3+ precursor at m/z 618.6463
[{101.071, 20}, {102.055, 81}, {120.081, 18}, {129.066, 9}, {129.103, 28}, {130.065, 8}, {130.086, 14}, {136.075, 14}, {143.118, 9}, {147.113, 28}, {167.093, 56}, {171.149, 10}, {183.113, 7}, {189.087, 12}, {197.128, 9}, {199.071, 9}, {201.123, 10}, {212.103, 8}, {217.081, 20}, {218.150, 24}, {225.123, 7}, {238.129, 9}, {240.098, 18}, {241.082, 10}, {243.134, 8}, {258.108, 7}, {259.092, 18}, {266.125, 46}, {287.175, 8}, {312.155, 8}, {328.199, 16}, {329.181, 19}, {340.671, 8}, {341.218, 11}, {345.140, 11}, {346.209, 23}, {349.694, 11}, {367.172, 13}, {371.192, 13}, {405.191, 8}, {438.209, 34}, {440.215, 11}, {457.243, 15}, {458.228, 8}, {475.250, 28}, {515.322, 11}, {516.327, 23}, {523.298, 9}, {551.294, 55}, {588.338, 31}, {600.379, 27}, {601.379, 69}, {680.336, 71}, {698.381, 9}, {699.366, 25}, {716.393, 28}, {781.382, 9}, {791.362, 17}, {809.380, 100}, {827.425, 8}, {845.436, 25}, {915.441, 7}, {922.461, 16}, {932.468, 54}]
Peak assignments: 147.113 -> y(1), 218.150 -> y(2), 346.209 -> y(3), 475.250 -> y(4), 238.129 -> y(4) 2+, 588.338 -> y(5), 716.393 -> y(6), 845.436 -> y(7), 932.468 -> y(8), 266.125 -> b(2), 367.172 -> b(3), 438.209 -> b(4), 551.294 -> b(5), 680.336 -> b(6), 340.671 -> b(6) 2+, 809.380 -> b(7), 405.191 -> b(7) 2+, 922.461 -> b(8), 129.103 -> y(1)-H2O, 130.086 -> y(1)-NH3, 201.123 -> y(2)-NH3, 328.199 -> y(3)-H2O, 329.181 -> y(3)-NH3, 457.243 -> y(4)-H2O, 458.228 -> y(4)-NH3, 698.381 -> y(6)-H2O, 699.366 -> y(6)-NH3, 349.694 -> y(6)-H2O 2+, 827.425 -> y(7)-H2O, 915.441 -> y(8)-NH3, 791.362 -> b(7)-H2O, 167.093 -> a(1), 523.298 -> a(5), 781.382 -> a(7), 189.087 -> internal-SE-CO, 199.071 -> internal-SE-H2O, 217.081 -> internal-SE, 225.123 -> internal-LE-H2O, 240.098 -> internal-EQ-H2O, 241.082 -> internal-EE-H2O, 243.134 -> internal-LE, 258.108 -> internal-EQ, 259.092 -> internal-EE, 345.140 -> internal-SEQ, 371.192 -> internal-EQL, 101.071 -> imm. Q, 102.055 -> imm. E
Peptide: H(cam)ATALEELSEQLEQAK
Probability: 55%
Not ruled out: (cam)-HATALEELSEQLEQAK, 15%; something unlisted, 30%

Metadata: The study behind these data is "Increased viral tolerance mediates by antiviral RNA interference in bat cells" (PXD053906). Taxon: Pteropus alecto. The sample: strain: PaKi (bat kidney cell line); material: cell lysate immunoprecipitate; treatment: Sindbis virus (SINV-GFP) infection; dose: MOI 0.5; time: 24 h post infection; extract: J2 anti-dsRNA antibody pull-down. The digest was prepared with trypsin. Instrument: Q Exactive HF (fragmentation by HCD).